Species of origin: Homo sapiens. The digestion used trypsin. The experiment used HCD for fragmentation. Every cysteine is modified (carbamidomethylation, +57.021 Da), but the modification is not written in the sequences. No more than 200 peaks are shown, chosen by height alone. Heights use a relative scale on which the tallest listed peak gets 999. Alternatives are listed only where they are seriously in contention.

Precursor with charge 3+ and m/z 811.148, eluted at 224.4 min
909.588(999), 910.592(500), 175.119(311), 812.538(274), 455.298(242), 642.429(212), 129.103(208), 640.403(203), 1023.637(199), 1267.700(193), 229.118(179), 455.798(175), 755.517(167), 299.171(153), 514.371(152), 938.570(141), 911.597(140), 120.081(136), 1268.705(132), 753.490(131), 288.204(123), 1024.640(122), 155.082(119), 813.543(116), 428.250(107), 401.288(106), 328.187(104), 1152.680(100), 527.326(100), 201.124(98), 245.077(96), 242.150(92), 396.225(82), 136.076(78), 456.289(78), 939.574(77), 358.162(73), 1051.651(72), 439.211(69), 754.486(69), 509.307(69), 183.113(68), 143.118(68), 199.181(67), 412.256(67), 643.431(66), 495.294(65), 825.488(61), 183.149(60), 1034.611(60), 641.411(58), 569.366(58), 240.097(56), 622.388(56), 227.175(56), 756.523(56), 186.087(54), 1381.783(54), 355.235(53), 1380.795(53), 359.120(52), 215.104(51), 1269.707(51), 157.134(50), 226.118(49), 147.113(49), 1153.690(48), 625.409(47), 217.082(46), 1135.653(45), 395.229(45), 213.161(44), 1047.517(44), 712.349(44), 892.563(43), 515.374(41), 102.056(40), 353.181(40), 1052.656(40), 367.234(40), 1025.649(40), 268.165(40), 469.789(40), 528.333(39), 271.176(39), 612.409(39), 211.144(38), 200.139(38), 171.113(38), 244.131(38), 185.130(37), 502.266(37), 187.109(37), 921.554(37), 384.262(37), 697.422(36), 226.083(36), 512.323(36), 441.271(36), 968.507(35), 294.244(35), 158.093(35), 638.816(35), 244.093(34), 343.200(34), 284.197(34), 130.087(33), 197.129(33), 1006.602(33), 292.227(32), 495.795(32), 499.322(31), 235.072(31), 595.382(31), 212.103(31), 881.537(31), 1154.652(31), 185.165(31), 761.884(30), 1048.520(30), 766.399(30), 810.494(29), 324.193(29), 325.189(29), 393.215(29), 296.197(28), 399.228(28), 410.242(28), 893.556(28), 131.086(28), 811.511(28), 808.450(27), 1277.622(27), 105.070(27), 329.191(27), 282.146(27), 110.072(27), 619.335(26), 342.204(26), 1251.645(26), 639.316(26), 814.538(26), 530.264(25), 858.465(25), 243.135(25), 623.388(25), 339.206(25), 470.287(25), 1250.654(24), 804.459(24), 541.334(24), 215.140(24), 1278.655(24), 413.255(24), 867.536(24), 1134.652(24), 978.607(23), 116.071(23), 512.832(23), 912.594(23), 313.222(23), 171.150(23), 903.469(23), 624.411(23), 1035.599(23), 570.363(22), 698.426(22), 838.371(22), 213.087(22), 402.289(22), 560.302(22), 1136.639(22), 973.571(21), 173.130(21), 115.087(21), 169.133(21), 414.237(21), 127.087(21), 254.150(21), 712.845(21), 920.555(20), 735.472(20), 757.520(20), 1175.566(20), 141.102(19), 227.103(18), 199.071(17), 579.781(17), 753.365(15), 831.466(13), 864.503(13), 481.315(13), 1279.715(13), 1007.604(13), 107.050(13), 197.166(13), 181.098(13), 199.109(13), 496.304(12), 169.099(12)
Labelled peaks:
y1 +R 175.119
y2 +I 288.204
y3 +I 401.288
y4 +L 514.371
y5 +Q 642.429
y6 +L 755.517
y8 +PG 909.588
y8²⁺ 455.298
y9 +N 1023.637
y9²⁺ 512.323
y10 +E 1152.680
y11 +D 1267.700
y12 +I 1380.795
b2 +LA 185.130
b3 +K 313.222
b4 +D 428.250
b5 +V 527.326
b6 +L 640.403
b7 +I 753.490
b8 +Q 881.537
b8²⁺ 441.271
b9 +G 938.570
b9²⁺ 469.789
b10 +L 1051.651
y1-NH3 158.093
y2-NH3 271.176
y3-NH3 384.262
y5-NH3 625.409
y8-NH3 892.563
y9-NH3 1006.602
y10-H2O 1134.652
y10-NH3 1135.653
y15-NH3²⁺ 831.466
b3-NH3 296.197
b4-H2O 410.242
b5-H2O 509.307
b6-H2O 622.388
b7-H2O 735.472
b9-H2O 920.555
b9-NH3 921.554
a2 157.134
a5 499.322
a6 612.409
internal PG-CO 127.087
internal GL-CO 143.118
internal PG 155.082
internal GL 171.113
internal VL-CO 185.165
internal QG 186.087
internal DV-CO 187.109
internal LI-CO 199.181
internal AK 200.139
internal ID-CO 201.124
internal NP 212.103
internal VL 213.161
internal DV 215.104
internal DE-CO 217.082
internal EN-H2O 226.083
internal LI 227.175
internal ID 229.118
internal IQ 242.150
internal EN 244.093
internal KD 244.131
internal DE 245.077
internal PGL 268.165
internal GLI 284.197
internal IQG 299.171
internal DVL 328.187
internal LID 342.204
internal KDV 343.200
internal LIQ 355.235
internal IDE 358.162
internal DEN 359.120
internal PGLQ 396.225
internal GLID 399.228
internal LIQG 412.256
internal AKDV 414.237
imm E 102.056
internal DVL isotope 329.191
y3 isotope 402.289
y8²⁺ isotope 455.798
b9²⁺ isotope 470.287
y4 isotope 515.374
b5 isotope 528.333
b6-H2O isotope 623.388
b6 isotope 641.411
y5 isotope 643.431
y6 isotope 756.523
y6 2nd isotope 757.520
y8 isotope 910.592
y8 2nd isotope 911.597
y8 3rd isotope 912.594
b9 isotope 939.574
y9-NH3 isotope 1007.604
y9 isotope 1024.640
y9 2nd isotope 1025.649
b10 isotope 1052.656
y10 isotope 1153.690
y11 isotope 1268.705
y11 2nd isotope 1269.707
Sequence: LAKDVLIQGLIDENPGLQLIIR
P(correct): 99%
Modified residues: none
Formula: C110H191N29O32
Theoretical neutral mass: 2430.4210 Da
Backbone bonds with an ion: 19 of 21
Species: Homo sapiens